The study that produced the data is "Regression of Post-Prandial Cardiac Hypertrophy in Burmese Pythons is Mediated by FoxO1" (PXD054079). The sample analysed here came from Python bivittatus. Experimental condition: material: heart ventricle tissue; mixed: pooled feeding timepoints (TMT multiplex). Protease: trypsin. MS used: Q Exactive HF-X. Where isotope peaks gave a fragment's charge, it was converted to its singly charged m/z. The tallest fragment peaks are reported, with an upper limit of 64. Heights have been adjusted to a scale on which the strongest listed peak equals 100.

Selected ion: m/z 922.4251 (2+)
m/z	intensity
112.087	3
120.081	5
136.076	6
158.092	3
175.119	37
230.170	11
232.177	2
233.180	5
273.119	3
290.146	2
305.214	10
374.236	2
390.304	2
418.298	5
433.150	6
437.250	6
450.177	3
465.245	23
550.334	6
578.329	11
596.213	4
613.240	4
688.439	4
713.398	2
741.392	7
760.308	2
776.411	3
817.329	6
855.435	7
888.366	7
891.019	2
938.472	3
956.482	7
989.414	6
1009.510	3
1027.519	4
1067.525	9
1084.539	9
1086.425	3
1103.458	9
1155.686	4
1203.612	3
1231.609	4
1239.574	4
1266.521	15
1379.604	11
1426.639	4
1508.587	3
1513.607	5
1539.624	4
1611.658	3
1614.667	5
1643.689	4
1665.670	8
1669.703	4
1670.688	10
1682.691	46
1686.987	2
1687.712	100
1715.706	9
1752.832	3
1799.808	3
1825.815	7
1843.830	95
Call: (tmtpro)-C(cam)IYNTAGFYC(cam)DR (prob. 0.99)
Mods: a TMTpro tag on the N-terminus, carbamidomethylation on C1 and carbamidomethylation on C10 | Elemental formula: C74[13C]7H119N19[15N]2O24S2 | Calculated mass: 1842.8354 Da | Matched intensity: 55% | Backbone bonds with an ion: 11 of 11 | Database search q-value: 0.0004 | Protein's organism: Python bivittatus
Assigned peaks: 1843.830 -> precursor; 175.119 -> y1; 465.245 -> b1; 1266.521 -> y10; 578.329 -> b2; 1379.604 -> y11; 305.214 -> intact tag; 1084.539 -> b7; 1103.458 -> y9; 888.366 -> y7; 741.392 -> b3; 855.435 -> b4; 956.482 -> b5; 817.329 -> y6; 550.334 -> a2; 437.250 -> a1; 136.076 -> Imm-Y; 989.414 -> y8; 433.150 -> y3-NH3; 120.081 -> Imm-F; 613.240 -> y4; 1231.609 -> b8; 1027.519 -> b6; 596.213 -> y4-NH3; 158.092 -> y1-NH3; 938.472 -> b5-H2O; 1086.425 -> y9-NH3; 1009.510 -> b6-H2O; 450.177 -> y3; 1203.612 -> a8; 273.119 -> y2-NH3; 112.087 -> Imm-R-NH3; 760.308 -> y5; 713.398 -> a3; 290.146 -> y2